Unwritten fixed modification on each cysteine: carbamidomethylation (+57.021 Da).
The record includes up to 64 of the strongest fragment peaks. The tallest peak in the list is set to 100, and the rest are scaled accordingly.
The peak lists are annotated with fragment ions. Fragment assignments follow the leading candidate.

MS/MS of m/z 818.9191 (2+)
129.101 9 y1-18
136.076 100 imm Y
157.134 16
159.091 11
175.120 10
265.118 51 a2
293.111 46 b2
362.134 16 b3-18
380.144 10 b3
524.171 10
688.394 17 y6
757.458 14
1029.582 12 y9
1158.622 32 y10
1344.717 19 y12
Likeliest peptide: YESVEELVALIEDK [fairly confident]
PTMs: none
Monoisotopic mass: 1635.8243 Da
Precursor error: -0.4 ppm
Intensity explained: 84%
Bond coverage: 5 of 13
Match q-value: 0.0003
Precursor neutral mass: 1635.824 Da

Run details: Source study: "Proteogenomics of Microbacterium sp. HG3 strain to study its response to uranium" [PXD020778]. The biological material was derived from Microbacterium sp. Peptides were produced with trypsin as the protease. The experiment used Q Exactive HF as its mass spectrometer.